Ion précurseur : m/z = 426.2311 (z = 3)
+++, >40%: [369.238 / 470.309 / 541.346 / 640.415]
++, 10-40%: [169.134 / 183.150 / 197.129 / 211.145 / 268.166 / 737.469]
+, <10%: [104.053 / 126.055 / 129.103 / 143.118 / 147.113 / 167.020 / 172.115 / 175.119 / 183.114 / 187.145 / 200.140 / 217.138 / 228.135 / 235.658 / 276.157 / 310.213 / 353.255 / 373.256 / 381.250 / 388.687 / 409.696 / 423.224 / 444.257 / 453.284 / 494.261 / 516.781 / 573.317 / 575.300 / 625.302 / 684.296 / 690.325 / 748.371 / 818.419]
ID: MITLKDMPTAR
Estimated probability: 90%
Next best: none
Mods: none; Cleavages seen: 7 of 10; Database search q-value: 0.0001; Order not fixed by the main ion series: T3-L4, P8-A10
Ion assignments:
175.12	y1
217.14	a2
690.33	y6
104.05	M immonium
444.26	y4
818.42	y7
516.78	y9^2
575.30	y5
573.32	y10^2

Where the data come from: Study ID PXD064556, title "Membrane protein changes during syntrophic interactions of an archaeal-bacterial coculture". Organisms in this study: Nitratidesulfovibrio vulgaris str. Hildenborough and Methanococcus maripaludis S2. Experimental condition: treatment: monoculture; material: whole cells; medium: CCMA medium, anaerobic, 37 °C; time: stationary phase. Peptides were produced with trypsin as the protease. Setup: Orbitrap Exploris 480, HCD.